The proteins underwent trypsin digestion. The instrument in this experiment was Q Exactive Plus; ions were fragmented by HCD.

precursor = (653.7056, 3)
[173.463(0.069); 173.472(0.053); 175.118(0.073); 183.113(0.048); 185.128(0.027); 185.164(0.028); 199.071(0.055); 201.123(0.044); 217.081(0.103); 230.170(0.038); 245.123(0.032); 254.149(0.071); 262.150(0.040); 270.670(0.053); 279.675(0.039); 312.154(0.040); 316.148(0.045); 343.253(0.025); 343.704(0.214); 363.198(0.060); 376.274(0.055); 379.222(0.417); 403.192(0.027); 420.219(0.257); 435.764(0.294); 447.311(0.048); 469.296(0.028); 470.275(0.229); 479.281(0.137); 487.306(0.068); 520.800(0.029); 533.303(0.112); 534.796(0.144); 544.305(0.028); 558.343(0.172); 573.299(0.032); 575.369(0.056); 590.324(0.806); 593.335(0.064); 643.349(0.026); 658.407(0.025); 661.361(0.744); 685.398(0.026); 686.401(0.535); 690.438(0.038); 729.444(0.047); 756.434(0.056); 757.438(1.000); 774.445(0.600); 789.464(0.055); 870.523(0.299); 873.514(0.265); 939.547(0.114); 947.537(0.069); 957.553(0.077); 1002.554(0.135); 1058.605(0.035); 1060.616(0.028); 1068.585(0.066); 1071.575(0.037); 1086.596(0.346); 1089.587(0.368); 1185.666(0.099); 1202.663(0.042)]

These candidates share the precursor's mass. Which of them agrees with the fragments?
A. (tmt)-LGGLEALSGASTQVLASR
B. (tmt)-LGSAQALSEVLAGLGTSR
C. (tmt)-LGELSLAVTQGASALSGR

B
Compare the matched b and y ions: 5 for A, 21 for B and 5 for C.

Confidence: 0.99
Identified fragments: 175.118: y1, 183.113: internal-LS-H2O, 185.128: internal-AL, 199.071: internal-SE-H2O, 201.123: internal-LS, 217.081: internal-SE, 230.170: tag ion, 245.123: y2-NH3, 262.150: y2, 316.148: internal-SEV, 343.253: b1, 363.198: y3, 403.192: y4-NH3, 420.219: y4, 469.296: b3-H2O, 487.306: b3, 533.303: y5, 558.343: b4, 573.299: y6-NH3, 590.324: y6, 643.349: y7-H2O, 658.407: a5, 661.361: y7, 686.401: b5, 729.444: a6, 756.434: y8-H2O, 757.438: b6, 774.445: y8, 870.523: b7, 873.514: y9, 939.547: b8-H2O, 957.553: b8, 1002.554: y10, 1058.605: a9, 1068.585: b9-H2O, 1071.575: y11-H2O, 1086.596: b9, 1089.587: y11, 1185.666: b10, 1202.663: y12